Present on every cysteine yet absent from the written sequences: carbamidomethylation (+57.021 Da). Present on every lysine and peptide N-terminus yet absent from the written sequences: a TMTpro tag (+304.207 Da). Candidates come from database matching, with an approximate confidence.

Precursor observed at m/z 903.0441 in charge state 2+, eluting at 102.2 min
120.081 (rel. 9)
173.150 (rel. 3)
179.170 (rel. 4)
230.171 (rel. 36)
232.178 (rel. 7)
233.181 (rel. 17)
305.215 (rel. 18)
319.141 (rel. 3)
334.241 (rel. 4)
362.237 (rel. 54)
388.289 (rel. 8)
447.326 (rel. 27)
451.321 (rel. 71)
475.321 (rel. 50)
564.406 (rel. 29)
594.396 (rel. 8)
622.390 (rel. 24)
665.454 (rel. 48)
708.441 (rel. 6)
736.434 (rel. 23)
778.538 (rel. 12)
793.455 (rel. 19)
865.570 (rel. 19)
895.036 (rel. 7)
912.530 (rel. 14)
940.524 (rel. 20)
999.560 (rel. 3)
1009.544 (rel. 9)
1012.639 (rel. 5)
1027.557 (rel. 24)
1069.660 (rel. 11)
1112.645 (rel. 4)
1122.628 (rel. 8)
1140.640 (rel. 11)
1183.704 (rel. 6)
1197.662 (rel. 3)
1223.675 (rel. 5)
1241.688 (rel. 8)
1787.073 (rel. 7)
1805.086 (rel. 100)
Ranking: {"GIFNGFSITLK": 0.99}
Mods: only the fixed ones; Calculated monoisotopic mass: 1804.0744 Da; Explained intensity: 88%; Bond coverage: 10 of 10; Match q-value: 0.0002; Precursor neutral mass: 1804.074 Da; Order taken from the database: none
What each peak is: 451.321 (y1) | 564.406 (y2) | 665.454 (y3) | 778.538 (y4) | 865.570 (y5) | 1012.639 (y6) | 1069.660 (y7) | 1183.704 (y8) | 362.237 (b1) | 475.321 (b2) | 622.390 (b3) | 736.434 (b4) | 793.455 (b5) | 940.524 (b6) | 1027.557 (b7) | 1140.640 (b8) | 1241.688 (b9) | 1009.544 (b7-18) | 1122.628 (b8-18) | 1223.675 (b9-18) | 334.241 (a1) | 447.326 (a2) | 594.396 (a3) | 708.441 (a4) | 912.530 (a6) | 999.560 (a7) | 1112.645 (a8) | 1805.086 (precursor) | 319.141 (int. FNG) | 120.081 (immonium F) | 305.215 (cleaved tag)

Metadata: Taxonomy: Rattus norvegicus. Experimental condition: material: hippocampus; time: young adult (8 weeks old at start); tmt mix: ethanol gavage and water gavage rats; fraction: 3. Digested with trypsin. These spectra were measured on Q Exactive HF.